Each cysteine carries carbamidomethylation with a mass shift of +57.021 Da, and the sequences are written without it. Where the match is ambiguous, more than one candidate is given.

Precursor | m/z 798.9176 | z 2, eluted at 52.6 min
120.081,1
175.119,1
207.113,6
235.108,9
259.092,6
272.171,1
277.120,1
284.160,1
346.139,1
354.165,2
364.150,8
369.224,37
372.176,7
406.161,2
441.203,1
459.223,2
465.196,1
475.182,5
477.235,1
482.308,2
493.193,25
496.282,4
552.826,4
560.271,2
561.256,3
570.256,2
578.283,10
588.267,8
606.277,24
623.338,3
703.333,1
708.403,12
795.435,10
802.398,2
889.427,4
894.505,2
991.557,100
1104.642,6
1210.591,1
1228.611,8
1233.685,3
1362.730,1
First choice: SFEELPVSPEIPPR
Certainty: confident
Modifications: none; Elemental formula: C73H113N17O23; Bond coverage: 11 of 13; Source protein: Interleukin-31 receptor subunit alpha (IL31RA, Q8NI17); Protein positions: 653-666; Order not shown by the fragments: S1-F2, P9-E10
Fragment assignments: immonium F at 120.08, y1 at 175.12, a2 at 207.11, b2 at 235.11, internal-EE at 259.09, y2 at 272.17, internal-FE at 277.12, internal-PVS at 284.16, b3-H2O at 346.14, internal-EEL-H2O at 354.17, b3 at 364.15, y3 at 369.22, internal-EEL at 372.18, internal-FEE at 406.16, a4 at 465.20, b4-H2O at 475.18, y4 at 482.31, b4 at 493.19, y9^2+ at 496.28, y10^2+ at 552.83, a5 at 578.28, b5-H2O at 588.27, b5 at 606.28, internal-PVSPEI at 623.34, b6 at 703.33, y6 at 708.40, y7 at 795.44, b7 at 802.40, b8 at 889.43, y8 at 894.51, y9 at 991.56, y10 at 1104.64, b11-H2O at 1210.59, b11 at 1228.61, y11 at 1233.69, y12 at 1362.73

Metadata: The sample was sourced from Homo sapiens. The peptides result from digestion with trypsin. Spectra were acquired by HCD fragmentation.